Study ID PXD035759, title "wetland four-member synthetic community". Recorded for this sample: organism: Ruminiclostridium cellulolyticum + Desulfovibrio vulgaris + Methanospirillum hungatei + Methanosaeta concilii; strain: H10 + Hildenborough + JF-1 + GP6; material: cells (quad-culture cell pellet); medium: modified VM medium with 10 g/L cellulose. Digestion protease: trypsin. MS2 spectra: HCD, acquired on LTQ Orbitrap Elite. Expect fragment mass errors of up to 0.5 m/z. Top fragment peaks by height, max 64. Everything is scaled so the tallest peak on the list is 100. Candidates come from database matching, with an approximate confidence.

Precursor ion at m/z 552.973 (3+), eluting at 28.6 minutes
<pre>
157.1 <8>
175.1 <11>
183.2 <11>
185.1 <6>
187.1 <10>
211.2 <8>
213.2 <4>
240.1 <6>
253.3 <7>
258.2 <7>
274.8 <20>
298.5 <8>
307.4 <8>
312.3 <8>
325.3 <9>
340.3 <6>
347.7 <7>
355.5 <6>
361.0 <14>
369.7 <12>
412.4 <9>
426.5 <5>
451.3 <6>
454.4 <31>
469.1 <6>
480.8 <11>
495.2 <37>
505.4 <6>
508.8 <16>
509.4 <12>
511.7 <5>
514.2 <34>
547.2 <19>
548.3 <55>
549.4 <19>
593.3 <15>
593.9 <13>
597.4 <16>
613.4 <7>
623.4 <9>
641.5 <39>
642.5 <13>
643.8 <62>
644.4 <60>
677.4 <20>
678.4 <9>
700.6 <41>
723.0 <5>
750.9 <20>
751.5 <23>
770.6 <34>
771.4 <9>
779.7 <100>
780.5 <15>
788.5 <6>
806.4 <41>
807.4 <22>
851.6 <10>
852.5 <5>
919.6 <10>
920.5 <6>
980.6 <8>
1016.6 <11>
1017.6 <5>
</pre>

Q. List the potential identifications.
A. VIRNGTPLEEPYIR - 0.99

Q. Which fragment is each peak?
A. y1-H2O+ at 157.1; y1+ at 175.1; b2+ at 213.2; y4++ at 274.8; b7-H2O++ at 361.0; b7++ at 369.7; b8++ at 426.5; y3+ at 451.3; y8++ at 508.8; precursor-H2O+++ at 547.2; y4+ at 548.3; y4+ 13C at 549.4; a6+ at 613.4; b6-H2O+ at 623.4; b6+ at 641.5; b6+ 13C at 642.5; y5+ at 677.4; y5+ 13C at 678.4; y12++ at 723.0; y13-H2O++ at 770.6; y13++ at 779.7; y6-H2O+ at 788.5; y6+ at 806.4; y6+ 13C at 807.4; b8+ at 851.6; b8+ 13C at 852.5; y7+ at 919.6; y7+ 13C at 920.5; b9+ at 980.6; y8+ at 1016.6; y8+ 13C at 1017.6

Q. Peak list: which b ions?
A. b2, b6, b7, b8 and b9.

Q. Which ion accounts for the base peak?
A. Assignment for m/z 779.7: y13++, i.e. the last 13 residues (IRNGTPLEEPYIR), charge 2+.